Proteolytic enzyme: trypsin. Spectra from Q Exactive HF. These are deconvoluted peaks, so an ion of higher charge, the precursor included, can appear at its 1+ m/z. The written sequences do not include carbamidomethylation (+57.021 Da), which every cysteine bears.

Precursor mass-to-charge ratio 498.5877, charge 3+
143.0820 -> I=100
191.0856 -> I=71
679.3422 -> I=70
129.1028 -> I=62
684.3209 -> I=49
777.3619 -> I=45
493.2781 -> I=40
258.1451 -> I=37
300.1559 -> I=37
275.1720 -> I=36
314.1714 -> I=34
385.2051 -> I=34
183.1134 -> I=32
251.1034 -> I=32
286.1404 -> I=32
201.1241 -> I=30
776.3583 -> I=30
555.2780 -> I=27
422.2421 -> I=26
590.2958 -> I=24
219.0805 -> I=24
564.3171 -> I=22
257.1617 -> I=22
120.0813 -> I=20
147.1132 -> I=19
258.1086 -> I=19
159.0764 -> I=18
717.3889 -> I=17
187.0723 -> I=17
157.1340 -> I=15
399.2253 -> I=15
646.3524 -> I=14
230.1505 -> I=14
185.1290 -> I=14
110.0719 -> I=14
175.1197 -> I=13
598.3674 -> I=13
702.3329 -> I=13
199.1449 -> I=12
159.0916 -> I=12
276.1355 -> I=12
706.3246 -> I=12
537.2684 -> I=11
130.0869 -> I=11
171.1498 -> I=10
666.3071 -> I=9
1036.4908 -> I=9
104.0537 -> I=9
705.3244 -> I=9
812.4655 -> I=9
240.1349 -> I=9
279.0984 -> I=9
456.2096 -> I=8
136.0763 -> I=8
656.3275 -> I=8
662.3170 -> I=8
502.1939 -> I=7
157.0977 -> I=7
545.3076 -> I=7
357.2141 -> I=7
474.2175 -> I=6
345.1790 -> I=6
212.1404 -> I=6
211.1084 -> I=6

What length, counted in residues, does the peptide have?
13 residues in total.

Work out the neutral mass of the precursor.
Using (m/z − 1.00728) × 3, the mass is 1492.741 Da.

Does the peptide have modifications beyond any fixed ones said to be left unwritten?
Yes. What should be reported: deamidation on N8.

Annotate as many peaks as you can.
Imm-F 120.0813
y1-18 129.1028
y1-17 130.0869
y1 147.1132
a2 201.1241
b2-18 211.1084
y2-18 257.1617
internal-N(deam)AA 258.1086
y2-17 258.1451
y2 275.1720
internal-IN(deam)A 300.1559
internal-TKD 345.1790
y3 422.2421
internal-TKDE 474.2175
y4 493.2781
b5-18 555.2780
y5 564.3171
y6-17 662.3170
y6 679.3422
b6-18 684.3209
b6 702.3329
y9 1036.4908

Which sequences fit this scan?
EVTKDEIN(deam)AAFQK - 0.99

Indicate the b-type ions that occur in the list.
b6.